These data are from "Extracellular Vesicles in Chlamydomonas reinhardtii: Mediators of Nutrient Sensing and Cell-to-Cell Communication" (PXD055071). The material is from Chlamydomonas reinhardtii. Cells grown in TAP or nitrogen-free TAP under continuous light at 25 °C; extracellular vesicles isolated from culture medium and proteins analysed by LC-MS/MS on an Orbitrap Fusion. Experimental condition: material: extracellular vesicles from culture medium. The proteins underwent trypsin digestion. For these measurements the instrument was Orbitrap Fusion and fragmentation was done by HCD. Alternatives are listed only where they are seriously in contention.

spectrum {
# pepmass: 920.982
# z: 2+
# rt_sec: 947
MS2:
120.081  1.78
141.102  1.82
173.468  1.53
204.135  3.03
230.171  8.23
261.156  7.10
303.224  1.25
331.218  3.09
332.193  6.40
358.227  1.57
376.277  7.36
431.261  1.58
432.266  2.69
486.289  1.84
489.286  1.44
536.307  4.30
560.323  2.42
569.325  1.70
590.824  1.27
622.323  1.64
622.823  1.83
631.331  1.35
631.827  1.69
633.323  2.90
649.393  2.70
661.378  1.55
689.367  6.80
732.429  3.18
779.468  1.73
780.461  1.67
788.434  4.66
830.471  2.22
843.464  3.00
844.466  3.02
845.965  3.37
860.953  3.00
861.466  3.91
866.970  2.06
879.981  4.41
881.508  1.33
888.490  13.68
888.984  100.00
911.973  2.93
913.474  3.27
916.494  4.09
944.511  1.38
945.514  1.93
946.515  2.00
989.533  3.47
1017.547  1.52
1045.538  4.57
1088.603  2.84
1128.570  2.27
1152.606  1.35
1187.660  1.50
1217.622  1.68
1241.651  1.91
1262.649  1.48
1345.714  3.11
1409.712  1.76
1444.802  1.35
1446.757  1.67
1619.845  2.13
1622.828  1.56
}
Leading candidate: [+229.1629]-TTGAEVQEM[+15.9949]IC[+57.0215]K[+229.1629] [99%]
Chemical formula: C71[13C]8H135N17[15N]2O26S2 | Monoisotopic mass: 1839.9476 Da | Explained intensity: 63% | Backbone bonds with an ion: 11 of 11 | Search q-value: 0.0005 | Order taken from the database: none
Assigned peaks: 376.277: y1, 536.307: y2, 649.393: y3, 1152.606: y7, 1409.712: y10, 331.218: b1, 432.266: b2, 489.286: b3, 560.323: b4, 689.367: b5, 788.434: b6, 916.494: b7, 1045.538: b8, 732.429: y4-CH4SO, 861.466: y5-CH4SO, 989.533: y6-CH4SO, 1088.603: y7-CH4SO, 1128.570: b9-CH4SO, 1241.651: b10-CH4SO, 303.224: a1, 1017.547: a8, 888.984: prec-CH4SO^2, 911.973: prec-H2O^2, 230.171: intact tag